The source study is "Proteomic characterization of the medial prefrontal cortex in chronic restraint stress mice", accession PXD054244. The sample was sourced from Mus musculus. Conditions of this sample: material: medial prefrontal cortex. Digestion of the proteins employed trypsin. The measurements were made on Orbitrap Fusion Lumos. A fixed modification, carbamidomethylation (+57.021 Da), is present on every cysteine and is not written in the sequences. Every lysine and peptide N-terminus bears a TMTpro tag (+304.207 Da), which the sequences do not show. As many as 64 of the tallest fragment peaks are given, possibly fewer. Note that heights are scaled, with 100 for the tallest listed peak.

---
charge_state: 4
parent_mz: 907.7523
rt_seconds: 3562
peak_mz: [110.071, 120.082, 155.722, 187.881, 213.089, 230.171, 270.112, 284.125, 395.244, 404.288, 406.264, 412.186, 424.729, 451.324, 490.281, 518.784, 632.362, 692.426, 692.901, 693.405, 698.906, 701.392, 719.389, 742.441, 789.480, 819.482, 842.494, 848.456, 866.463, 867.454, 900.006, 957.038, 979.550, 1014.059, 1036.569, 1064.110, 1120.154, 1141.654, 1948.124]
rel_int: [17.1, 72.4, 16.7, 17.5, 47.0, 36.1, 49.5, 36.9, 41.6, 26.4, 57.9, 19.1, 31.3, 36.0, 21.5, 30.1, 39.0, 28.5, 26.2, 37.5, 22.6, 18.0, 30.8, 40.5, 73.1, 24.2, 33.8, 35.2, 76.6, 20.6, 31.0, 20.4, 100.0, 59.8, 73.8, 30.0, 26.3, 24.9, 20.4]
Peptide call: TPESFLGPNAALVDLDSLVSRPGPTPPGSK
Est. probability: 99%
Other contenders: nothing close
Elemental formula: C150[13C]14H265N37[15N]4O50 | Calculated monoisotopic mass: 3626.9805 Da | Mass error: -0.1 ppm | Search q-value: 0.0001 | Protein: Epsin-1 (Epn1, Q80VP1) | Residues: 469-498
Annotation: 979.550 (b6); 866.463 (b5); 1036.569 (b7); 789.480 (y5); 120.082 (imm F); 1014.059 (y17^2+); 406.264 (b1); 395.244 (y5^2+); 742.441 (y12^2+); 632.362 (b3); 693.405 (y11^2+ iso1); 451.324 (y1); 848.456 (b5-H2O); 842.494 (y14^2+); 900.006 (y15^2+); 719.389 (b4); 692.426 (y4); 1120.154 (y19^2+); 692.901 (y11^2+); 1141.654 (y9); 701.392 (b4-H2O)